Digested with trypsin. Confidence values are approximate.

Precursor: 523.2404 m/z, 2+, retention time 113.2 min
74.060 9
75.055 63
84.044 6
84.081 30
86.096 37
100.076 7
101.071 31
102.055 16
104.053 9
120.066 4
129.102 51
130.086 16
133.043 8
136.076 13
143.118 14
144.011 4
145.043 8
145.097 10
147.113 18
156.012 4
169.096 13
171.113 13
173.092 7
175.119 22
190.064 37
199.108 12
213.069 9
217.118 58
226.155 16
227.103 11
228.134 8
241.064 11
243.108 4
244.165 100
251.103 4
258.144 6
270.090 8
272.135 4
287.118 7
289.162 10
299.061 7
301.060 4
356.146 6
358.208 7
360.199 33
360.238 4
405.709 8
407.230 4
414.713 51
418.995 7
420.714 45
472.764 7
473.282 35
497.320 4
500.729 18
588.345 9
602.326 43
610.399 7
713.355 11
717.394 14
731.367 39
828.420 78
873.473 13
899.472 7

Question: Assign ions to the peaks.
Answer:
y7: 828.420
y7²⁺: 414.713
y5: 602.326
y6: 731.367
a1: 190.064
immonium L/I: 86.096
y4: 473.282
y3: 360.199
y1: 175.119
immonium E: 102.055
y6-H2O: 713.355
y2: 289.162
immonium C(cam): 133.043
y7-H2O²⁺: 405.709
a2: 287.118
immonium E-H2O: 84.044
int. PEE: 356.146
y2-NH3: 272.135

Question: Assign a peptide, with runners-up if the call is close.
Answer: [+57.0215]-C[+57.0215]PEELANR
Reliability: strong

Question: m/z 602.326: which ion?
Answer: The peak at m/z 602.326 comes from y5, that is, the last 5 residues (ELANR), charge 1+.